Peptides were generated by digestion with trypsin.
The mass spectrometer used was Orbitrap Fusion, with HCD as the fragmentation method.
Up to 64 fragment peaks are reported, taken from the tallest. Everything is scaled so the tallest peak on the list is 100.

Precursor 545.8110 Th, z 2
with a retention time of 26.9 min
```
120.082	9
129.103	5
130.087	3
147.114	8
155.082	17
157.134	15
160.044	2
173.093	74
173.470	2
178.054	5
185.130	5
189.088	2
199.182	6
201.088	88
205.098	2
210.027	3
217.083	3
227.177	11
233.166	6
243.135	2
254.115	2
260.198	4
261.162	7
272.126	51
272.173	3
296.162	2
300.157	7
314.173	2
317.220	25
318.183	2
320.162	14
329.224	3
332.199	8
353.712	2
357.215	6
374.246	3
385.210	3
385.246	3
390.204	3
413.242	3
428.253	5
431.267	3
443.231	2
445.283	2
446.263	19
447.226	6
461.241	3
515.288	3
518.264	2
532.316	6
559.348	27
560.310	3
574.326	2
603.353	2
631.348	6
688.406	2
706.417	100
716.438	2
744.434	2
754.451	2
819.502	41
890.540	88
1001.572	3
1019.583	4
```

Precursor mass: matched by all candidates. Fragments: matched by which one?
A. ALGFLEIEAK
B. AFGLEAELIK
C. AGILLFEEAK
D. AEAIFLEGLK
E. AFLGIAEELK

(D)
Matches among the b and y ions: 5 for A, 4 for B, 3 for C, 13 for D and 4 for E.

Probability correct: 0.99
Peak assignments: [(706.417, "y6"), (201.088, "b2"), (890.540, "y8"), (173.093, "a2"), (272.126, "b3"), (819.502, "y7"), (559.348, "y5"), (317.220, "y3"), (446.263, "y4"), (157.134, "int AI-CO"), (120.082, "immonium F"), (332.199, "int AIF"), (147.114, "y1"), (261.162, "int IF"), (300.157, "int LEG"), (447.226, "int FLEG"), (357.215, "a4"), (233.166, "int IF-CO"), (129.103, "y1-H2O"), (428.253, "y4-H2O"), (185.130, "int AI"), (260.198, "y2"), (1019.583, "y9"), (1001.572, "y9-H2O"), (374.246, "int IFL"), (390.204, "int FLE"), (385.210, "b4"), (413.242, "int LEGL"), (130.087, "y1-NH3"), (461.241, "int EAIF"), (254.115, "b3-H2O"), (353.712, "y6 2+"), (445.283, "int AIFL"), (296.162, "int EAI-H2O"), (688.406, "y6-H2O"), (243.135, "int LE"), (314.173, "int EAI")]